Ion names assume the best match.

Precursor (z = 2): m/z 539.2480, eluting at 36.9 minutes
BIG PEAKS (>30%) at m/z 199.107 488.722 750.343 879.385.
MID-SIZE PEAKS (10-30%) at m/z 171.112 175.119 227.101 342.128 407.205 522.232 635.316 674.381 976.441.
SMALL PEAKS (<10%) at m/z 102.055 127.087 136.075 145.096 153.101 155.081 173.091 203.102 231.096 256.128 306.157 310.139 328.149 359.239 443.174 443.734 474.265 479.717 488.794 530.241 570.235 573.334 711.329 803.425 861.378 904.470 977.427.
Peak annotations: 175.119 -> y1; 306.157 -> y2; 407.205 -> y3; 522.232 -> y4; 635.316 -> y5; 750.343 -> y6; 879.385 -> y7; 976.441 -> y8; 488.722 -> y8^2+; 199.107 -> b2; 328.149 -> b3; 443.174 -> b4; 861.378 -> y7-18; 479.717 -> y8-18^2+; 310.139 -> b3-18; 171.112 -> a2; 530.241 -> precursor-18^2+; 227.101 -> internal PE; 342.128 -> internal PED; 570.235 -> internal PEDID; 102.055 -> imm. E
Plausible peptides:
* TPEDIDTMR (0.99)
Elemental formula: C43H72N12O18S; Backbone bonds with an ion: 8 of 8; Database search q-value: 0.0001; Residues the ladder does not order: none

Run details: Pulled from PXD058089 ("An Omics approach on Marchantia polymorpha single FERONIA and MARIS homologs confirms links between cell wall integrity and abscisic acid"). Sample species: Marchantia polymorpha. The sample: run type: fraction series; material: thallus with rhizoids; pooled conditions: Tak-1, Tak-2, Mpfer-1, Mpmri-1; extract: strong cation exchange fractionation; fraction: SCX fraction 5. Proteins were cut into peptides with trypsin. The instrument in this experiment was Q Exactive Plus; ions were fragmented by HCD.